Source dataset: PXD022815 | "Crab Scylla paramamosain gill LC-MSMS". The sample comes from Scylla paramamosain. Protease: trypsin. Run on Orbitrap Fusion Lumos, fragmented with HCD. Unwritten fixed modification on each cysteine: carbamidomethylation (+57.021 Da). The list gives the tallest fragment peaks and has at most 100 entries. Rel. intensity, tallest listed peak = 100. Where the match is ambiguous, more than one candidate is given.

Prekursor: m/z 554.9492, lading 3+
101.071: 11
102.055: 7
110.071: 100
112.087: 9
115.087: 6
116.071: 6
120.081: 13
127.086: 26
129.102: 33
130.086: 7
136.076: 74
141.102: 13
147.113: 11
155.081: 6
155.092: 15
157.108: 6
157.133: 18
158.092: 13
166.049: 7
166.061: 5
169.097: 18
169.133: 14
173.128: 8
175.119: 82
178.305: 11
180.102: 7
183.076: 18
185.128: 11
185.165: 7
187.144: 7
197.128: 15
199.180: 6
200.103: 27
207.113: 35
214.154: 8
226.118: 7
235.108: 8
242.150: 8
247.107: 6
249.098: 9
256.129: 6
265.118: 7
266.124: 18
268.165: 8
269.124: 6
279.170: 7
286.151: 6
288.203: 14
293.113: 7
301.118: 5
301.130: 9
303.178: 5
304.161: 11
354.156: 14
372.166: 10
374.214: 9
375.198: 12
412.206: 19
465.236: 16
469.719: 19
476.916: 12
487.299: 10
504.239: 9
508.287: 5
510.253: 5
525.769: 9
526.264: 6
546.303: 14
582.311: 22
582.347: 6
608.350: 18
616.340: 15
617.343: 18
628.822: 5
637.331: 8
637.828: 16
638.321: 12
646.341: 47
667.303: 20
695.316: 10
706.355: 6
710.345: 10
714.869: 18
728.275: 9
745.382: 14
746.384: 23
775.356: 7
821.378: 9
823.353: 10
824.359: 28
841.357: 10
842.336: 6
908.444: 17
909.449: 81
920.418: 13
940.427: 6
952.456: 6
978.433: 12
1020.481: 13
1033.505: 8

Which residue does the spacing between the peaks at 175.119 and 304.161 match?
That is a gap of 129.042, so it matches glutamate (E) (residue mass 129.043).

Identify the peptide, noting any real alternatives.
AYHQLLNRYEAER
Match probability: 0.99
Other contenders: none in contention

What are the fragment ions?
* 110.071 = imm(H)
* 175.119 = y1
* 136.076 = imm(Y)
* 646.341 = y10^2
* 207.113 = a2
* 582.311 = y9^2
* 667.303 = y5
* 412.206 = y6^2
* 714.869 = y11^2
* 637.828 = y10-NH3^2
* 354.156 = b3-H2O
* 158.092 = y1-NH3
* 920.418 = y7-NH3
* 375.198 = y3
* 476.916 = y11^3
* 101.071 = imm(Q)
* 304.161 = y2
* 372.166 = b3
* 112.087 = imm(R-NH3)
* 504.239 = y4
* 525.769 = y8^2
* 1033.505 = y8-NH3
* 235.108 = b2
* 637.331 = y10-H2O^2
* 102.055 = imm(E)
* 286.151 = y2-H2O
* 157.108 = y1-H2O
* 706.355 = y11-NH3^2